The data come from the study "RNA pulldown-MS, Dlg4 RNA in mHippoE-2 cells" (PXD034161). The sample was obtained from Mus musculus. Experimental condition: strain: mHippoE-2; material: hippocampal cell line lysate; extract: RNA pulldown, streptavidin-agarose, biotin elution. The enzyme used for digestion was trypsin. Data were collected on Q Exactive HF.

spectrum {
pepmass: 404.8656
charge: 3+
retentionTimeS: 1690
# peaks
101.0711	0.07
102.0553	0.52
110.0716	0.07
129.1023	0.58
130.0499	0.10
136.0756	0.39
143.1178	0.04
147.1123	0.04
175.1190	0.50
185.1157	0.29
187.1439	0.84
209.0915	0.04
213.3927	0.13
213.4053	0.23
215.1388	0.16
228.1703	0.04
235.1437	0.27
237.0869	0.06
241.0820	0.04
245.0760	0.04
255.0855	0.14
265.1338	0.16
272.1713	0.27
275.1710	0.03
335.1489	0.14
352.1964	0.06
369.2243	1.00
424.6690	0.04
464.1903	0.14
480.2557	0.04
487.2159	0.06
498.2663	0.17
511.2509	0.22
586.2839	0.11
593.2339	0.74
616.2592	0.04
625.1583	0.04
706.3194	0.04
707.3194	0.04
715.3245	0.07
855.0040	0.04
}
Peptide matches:
1) VKGGEDEEPPR (prob. 0.98)
PTMs: none
Intensity explained: 38%
Bonds covered: 6 of 10
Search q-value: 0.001
Protein's organism: Mus musculus
Order taken from the database: V1-K2, G3-D6
Matched peaks: {"102.0553": "imm E", "175.1190": "y1", "185.1157": "y3++", "228.1703": "b2", "272.1713": "y2", "352.1964": "y3-NH3", "369.2243": "y3", "480.2557": "y4-H2O", "498.2663": "y4", "586.2839": "b6", "715.3245": "b7"}